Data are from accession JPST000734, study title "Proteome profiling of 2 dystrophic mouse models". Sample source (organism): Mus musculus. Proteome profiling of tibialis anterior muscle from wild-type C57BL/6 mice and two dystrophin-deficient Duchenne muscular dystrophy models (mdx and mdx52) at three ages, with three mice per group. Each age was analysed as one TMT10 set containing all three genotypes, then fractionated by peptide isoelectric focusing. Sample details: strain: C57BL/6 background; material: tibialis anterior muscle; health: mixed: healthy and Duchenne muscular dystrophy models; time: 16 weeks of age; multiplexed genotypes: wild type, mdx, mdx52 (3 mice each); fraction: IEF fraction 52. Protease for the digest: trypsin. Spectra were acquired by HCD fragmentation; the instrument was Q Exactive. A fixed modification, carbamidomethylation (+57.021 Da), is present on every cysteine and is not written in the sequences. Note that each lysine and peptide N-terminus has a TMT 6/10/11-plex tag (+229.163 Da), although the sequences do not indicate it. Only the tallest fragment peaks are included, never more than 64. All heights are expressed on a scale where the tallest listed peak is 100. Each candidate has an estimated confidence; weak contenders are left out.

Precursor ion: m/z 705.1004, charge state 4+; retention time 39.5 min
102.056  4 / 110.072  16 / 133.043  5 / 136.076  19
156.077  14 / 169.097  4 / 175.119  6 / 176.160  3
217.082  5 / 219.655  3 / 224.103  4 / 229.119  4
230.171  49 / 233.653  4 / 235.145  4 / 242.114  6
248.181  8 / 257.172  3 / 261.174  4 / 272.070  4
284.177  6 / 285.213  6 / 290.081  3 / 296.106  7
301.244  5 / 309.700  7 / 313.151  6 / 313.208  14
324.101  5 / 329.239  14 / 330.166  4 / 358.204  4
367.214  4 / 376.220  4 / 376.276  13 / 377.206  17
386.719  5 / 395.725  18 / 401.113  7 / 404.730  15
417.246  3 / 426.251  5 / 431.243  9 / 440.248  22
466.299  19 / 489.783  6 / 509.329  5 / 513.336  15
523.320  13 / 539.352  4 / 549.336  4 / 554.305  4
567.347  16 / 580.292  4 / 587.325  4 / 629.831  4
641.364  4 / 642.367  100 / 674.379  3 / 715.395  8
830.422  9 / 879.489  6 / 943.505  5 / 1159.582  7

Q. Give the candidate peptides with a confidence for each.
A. VHTPSGAVEECYVSELDSDKH
How sure: almost certain
Other contenders: nothing close

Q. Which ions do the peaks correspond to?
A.
| m/z | ion |
|---|---|
| 102.056 | imm E |
| 110.072 | imm H |
| 133.043 | imm C(cam) |
| 136.076 | imm Y |
| 156.077 | y1+ |
| 217.082 | SE internal |
| 224.103 | PSG-H2O internal |
| 229.119 | VE internal |
| 230.171 | tag ion |
| 233.653 | b2++ |
| 242.114 | PSG internal |
| 257.172 | y2++ |
| 272.070 | EC-H2O internal |
| 284.177 | b3++ |
| 290.081 | EC internal |
| 296.106 | CY-CO internal |
| 301.244 | a1+ |
| 313.151 | PSGA internal |
| 324.101 | CY internal |
| 329.239 | b1+ |
| 330.166 | SEL internal |
| 358.204 | y4++ |
| 367.214 | b5-H2O++ |
| 376.220 | b5++ |
| 395.725 | b6-H2O++ |
| 404.730 | b6++ |
| 431.243 | b7-H2O++ |
| 440.248 | b7++ |
| 466.299 | b2+ |
| 489.783 | b8++ |
| 513.336 | y2+ |
| 539.352 | a3+ |
| 549.336 | b3-H2O+ |
| 554.305 | b9++ |
| 567.347 | b3+ |
| 580.292 | y8++ |
| 629.831 | y9++ |
| 715.395 | y4+ |
| 830.422 | y5+ |
| 879.489 | b7+ |
| 943.505 | y6+ |
| 1159.582 | y8+ |

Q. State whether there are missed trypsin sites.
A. missed=1; after K20.

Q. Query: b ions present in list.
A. b1, b2, b3, b5, b6, b7, b8 and b9.

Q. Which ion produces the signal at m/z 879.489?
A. Ion b7+ is the peak at m/z 879.489: the first 7 residues (VHTPSGA), charge 1+.

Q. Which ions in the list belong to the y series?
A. y1, y2, y4, y5, y6, y8 and y9.